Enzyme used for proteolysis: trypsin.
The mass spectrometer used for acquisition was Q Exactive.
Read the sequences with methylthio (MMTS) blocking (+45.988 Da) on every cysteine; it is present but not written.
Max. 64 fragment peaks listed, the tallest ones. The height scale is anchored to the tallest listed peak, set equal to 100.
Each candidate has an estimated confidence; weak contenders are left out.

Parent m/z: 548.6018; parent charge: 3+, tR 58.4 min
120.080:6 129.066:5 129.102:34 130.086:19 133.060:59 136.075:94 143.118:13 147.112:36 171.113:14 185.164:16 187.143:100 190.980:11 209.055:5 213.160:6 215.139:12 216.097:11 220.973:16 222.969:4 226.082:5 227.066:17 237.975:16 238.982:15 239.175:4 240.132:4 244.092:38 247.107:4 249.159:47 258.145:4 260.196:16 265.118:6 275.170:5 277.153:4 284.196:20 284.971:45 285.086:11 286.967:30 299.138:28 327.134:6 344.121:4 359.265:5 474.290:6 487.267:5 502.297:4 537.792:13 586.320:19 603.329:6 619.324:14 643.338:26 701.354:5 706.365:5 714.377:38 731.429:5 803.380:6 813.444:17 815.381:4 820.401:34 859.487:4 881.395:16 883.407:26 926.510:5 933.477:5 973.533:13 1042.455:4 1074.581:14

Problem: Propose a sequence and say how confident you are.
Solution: DQYYTNQKEDVLK, confident

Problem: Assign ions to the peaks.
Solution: 129.102: y(1)-H2O, 130.086: y(1)-NH3, 136.075: imm. Y, 147.112: y(1), 216.097: a(2), 226.082: b(2)-H2O, 227.066: b(2)-NH3, 244.092: b(2), 260.196: y(2), 359.265: y(3), 474.290: y(4), 487.267: y(8) 2+, 537.792: y(9) 2+, 603.329: y(5), 619.324: y(10) 2+, 731.429: y(6), 859.487: y(7), 973.533: y(8), 1074.581: y(9)

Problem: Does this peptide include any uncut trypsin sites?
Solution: The chain stayed uncut after K8, which makes 1.

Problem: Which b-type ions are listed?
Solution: b2.

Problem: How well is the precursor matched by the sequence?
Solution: The computed m/z is 548.6019; the error is therefore -0.2 ppm.

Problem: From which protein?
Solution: Casein kinase II subunit alpha (CKA1, P15790), residues 104 to 116.